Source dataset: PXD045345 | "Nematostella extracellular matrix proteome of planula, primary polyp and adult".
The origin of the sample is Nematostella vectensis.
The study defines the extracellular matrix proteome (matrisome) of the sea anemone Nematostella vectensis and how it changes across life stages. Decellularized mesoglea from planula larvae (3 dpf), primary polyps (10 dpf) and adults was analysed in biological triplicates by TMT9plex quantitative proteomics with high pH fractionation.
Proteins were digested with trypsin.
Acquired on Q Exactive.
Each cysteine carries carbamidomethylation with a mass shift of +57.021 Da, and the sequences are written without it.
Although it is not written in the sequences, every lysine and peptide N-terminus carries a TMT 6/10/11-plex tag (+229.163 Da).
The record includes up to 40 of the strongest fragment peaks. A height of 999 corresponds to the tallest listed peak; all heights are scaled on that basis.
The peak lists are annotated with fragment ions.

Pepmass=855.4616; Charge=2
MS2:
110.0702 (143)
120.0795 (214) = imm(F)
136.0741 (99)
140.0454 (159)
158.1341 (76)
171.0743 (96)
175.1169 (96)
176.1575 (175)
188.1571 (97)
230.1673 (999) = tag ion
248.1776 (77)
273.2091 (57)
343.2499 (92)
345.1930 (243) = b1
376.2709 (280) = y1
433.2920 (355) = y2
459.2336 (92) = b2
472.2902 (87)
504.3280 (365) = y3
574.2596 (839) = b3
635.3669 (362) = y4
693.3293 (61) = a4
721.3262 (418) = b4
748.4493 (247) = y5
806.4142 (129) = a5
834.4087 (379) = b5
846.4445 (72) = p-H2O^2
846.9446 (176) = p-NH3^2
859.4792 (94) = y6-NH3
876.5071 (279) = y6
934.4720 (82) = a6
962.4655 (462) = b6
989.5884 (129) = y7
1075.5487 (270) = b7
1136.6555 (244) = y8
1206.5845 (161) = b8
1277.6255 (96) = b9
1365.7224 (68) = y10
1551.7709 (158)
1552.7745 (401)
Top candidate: DNDFIQLMAGK [99%]
Mods: only the fixed ones; Formula: C70[13C]8H126N16[15N]2O22S; Monoisotopic mass: 1708.9224 Da; Error: -8.0 ppm; Backbone bonds with an ion: 10 of 10; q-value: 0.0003; Source protein: Sterol carrier protein 2 (NEMVEDRAFT_v1g207642, A7S6P2); Residues: 491-501